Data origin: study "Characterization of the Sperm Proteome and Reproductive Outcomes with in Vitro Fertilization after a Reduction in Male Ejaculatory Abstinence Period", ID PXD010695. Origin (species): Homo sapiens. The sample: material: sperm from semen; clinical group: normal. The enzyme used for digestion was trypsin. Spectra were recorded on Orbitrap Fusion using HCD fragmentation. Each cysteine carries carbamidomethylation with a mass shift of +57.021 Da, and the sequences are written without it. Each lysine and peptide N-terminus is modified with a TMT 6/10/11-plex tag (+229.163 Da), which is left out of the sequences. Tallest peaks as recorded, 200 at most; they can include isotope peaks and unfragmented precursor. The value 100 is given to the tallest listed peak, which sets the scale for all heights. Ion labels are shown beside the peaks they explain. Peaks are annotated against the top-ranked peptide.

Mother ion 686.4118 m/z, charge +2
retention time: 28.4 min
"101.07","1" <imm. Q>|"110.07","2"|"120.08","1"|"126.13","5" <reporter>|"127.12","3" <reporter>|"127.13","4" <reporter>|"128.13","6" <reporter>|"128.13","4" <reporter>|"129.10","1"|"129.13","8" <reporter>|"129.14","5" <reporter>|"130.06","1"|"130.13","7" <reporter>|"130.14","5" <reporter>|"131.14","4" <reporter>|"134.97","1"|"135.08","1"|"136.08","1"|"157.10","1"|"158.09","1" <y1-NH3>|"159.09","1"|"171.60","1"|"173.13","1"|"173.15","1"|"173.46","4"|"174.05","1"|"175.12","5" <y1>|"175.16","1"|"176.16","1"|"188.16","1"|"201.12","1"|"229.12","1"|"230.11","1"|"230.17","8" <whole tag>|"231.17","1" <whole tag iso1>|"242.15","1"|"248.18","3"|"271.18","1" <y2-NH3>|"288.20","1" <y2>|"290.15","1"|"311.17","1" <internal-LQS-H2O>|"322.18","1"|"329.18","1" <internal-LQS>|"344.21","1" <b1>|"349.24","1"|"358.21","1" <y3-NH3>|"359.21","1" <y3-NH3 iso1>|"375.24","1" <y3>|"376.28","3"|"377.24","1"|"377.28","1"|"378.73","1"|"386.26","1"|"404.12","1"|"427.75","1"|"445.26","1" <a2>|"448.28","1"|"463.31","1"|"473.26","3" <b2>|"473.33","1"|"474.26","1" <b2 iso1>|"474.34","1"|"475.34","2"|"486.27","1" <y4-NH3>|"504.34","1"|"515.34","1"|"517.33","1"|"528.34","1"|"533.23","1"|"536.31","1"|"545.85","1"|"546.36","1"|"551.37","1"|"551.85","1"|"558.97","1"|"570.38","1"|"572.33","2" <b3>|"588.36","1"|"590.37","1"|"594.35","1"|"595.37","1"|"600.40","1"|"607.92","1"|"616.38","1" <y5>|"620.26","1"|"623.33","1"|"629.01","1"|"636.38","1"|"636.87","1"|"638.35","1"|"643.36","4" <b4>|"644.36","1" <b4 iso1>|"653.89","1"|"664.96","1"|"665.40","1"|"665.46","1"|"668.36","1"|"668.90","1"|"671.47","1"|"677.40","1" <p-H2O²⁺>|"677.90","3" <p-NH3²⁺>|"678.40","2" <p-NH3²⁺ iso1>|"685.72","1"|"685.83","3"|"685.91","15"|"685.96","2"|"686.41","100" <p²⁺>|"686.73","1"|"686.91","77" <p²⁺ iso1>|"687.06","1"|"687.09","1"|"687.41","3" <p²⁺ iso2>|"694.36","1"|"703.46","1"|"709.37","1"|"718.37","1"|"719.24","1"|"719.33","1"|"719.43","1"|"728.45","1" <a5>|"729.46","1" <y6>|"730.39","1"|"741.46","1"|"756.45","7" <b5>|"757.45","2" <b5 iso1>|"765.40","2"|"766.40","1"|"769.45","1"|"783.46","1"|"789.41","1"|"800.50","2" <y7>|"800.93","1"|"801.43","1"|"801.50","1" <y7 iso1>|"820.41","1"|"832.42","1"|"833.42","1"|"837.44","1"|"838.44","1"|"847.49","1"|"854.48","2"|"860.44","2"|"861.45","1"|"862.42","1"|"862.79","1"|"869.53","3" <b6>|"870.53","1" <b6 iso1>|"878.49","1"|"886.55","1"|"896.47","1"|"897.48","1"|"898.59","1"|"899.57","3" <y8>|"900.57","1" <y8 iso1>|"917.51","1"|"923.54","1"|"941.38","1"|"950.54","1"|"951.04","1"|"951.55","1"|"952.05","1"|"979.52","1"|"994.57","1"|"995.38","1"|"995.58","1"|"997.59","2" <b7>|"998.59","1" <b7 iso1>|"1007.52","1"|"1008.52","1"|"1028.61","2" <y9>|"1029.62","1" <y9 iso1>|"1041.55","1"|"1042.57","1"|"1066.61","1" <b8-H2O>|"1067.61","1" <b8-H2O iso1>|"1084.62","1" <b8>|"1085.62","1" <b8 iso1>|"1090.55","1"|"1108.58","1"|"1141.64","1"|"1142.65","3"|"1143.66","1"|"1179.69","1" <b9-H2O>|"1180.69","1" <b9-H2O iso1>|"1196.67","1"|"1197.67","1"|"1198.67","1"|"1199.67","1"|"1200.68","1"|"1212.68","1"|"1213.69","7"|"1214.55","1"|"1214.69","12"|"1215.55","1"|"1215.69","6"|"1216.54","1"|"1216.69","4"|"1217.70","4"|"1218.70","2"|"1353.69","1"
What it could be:
1. NEVAILQSLR [0.99]
Modifications: only the fixed ones; Chemical formula: C57[13C]4H107N16[15N]O18; Theoretical neutral mass: 1370.8085 Da; Intensity explained: 67%; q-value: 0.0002; Protein match: Serine/threonine-protein kinase D2 (PRKD2, Q9BZL6); Protein's organism: Homo sapiens; Measured neutral mass: 1370.809 Da